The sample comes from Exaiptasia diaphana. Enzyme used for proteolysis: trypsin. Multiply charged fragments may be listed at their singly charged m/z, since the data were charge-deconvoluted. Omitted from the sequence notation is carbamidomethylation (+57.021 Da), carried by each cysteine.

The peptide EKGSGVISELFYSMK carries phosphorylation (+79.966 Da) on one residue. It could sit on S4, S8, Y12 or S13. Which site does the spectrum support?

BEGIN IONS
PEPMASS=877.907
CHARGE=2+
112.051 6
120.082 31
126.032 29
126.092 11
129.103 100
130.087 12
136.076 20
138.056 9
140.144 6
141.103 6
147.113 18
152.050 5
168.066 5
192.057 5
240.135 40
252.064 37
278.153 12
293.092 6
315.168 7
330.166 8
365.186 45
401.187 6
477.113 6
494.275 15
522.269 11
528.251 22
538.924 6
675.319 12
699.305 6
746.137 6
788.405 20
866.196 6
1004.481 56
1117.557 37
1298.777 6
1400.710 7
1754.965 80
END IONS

ion(s): y8 at 1004.481 and y9 at 1117.557 | fits: S4 | does not fit: S8. With the modification on S4 there is a fit to y4 at 528.251, y8 at 1004.481 and y9 at 1117.557; with it on Y12 there is not. y3 at 365.186, y8 at 1004.481 and y9 at 1117.557 can be explained by S4 but not by S13. EKGS[Phospho]GVISELFYSMK, with S4 as the site.

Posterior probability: 99%
Interpreted peaks:
147.11 y1
278.15 y2
365.19 y3
528.25 y4
675.32 y5
788.41 y6
1004.48 y8
1117.56 y9
315.17 b3
129.10 y1-H2O
130.09 y1-NH3
240.14 b2-H2O
330.17 internal-ISE
120.08 immonium F
136.08 immonium Y